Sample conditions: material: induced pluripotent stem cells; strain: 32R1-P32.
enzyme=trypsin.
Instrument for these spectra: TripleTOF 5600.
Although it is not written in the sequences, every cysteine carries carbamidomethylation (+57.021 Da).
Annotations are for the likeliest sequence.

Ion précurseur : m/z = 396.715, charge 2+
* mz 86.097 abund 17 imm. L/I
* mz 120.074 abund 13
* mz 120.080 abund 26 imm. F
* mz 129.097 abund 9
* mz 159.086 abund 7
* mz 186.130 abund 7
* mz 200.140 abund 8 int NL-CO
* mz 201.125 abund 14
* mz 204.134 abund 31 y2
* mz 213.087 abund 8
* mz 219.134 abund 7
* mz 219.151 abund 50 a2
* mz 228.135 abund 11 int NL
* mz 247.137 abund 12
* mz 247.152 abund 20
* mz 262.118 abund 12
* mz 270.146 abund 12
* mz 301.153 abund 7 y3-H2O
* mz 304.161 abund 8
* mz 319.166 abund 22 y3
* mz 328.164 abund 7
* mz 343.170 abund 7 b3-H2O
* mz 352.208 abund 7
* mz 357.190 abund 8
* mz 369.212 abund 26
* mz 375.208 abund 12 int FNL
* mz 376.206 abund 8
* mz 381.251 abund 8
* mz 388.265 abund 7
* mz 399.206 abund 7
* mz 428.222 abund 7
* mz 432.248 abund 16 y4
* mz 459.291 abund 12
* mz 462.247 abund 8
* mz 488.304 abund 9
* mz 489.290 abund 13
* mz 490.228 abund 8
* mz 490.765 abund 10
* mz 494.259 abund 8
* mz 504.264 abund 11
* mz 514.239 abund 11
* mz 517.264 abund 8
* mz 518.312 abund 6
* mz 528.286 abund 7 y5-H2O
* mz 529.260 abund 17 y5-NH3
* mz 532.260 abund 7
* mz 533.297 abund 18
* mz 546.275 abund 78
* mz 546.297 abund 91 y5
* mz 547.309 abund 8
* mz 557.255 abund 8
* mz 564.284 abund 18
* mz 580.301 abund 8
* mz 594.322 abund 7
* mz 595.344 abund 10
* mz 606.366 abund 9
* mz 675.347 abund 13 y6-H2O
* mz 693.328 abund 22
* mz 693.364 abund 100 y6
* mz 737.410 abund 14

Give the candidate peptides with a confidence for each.
VFNLDGK - 98%

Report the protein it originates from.
tRNA (guanine(37)-N(1))-methyltransferase (TRMT5, Q32P41), residues 351 to 357.

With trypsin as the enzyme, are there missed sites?
None were missed.

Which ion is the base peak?
That's y6 at m/z 693.364, in other words the last 6 residues (FNLDGK), charge 1+.

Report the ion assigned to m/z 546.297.
At m/z 546.297 the ion is y5, which denotes the last 5 residues (NLDGK), charge 1+.